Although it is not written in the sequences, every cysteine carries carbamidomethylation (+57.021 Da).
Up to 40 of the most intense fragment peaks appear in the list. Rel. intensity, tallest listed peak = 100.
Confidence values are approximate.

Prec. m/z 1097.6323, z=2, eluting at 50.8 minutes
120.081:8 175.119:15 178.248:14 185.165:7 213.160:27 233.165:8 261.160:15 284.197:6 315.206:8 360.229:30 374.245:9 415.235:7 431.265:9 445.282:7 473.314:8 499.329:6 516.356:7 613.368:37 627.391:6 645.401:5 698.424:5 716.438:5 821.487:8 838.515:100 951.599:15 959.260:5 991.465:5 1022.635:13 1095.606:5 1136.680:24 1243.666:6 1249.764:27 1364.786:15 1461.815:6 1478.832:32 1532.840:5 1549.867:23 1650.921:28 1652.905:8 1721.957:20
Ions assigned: 838.515 -> y7 | 613.368 -> y5 | 1478.832 -> y13 | 360.229 -> b3 | 1650.921 -> y15 | 213.160 -> b2 | 1249.764 -> y11 | 1136.680 -> y10 | 1549.867 -> y14 | 1721.957 -> y16 | 1364.786 -> y12 | 951.599 -> y8 | 175.119 -> y1 | 261.160 -> internal-LF | 1022.635 -> y9 | 374.245 -> internal-LFL | 233.165 -> internal-LF-CO | 473.314 -> b4 | 120.081 -> immonium F | 821.487 -> y7-NH3 | 185.165 -> a2 | 445.282 -> internal-LFLA | 1243.666 -> b12 | 1461.815 -> y13-NH3 | 627.391 -> b6-H2O | 716.438 -> b7 | 698.424 -> b7-H2O | 645.401 -> b6 | 1532.840 -> y14-NH3
Proposed sequence: VLFLATANDINAIPKPLLDR
Reliability: very strong
Competing matches: nothing close
Elemental formula: C101H168N26O28
Theoretical neutral mass: 2193.2521 Da
Explained intensity: 86%
Protein's organism: Prevotella intermedia
Residues whose order the peaks leave open: V1-L2, P14-K15, P16-D19

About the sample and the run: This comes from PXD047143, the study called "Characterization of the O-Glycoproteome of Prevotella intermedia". Organism: Prevotella intermedia ATCC 25611 = DSM 20706. Sample details: strain: ATCC 25611. Proteins were digested with trypsin. Acquisition instrument: Orbitrap Fusion Lumos.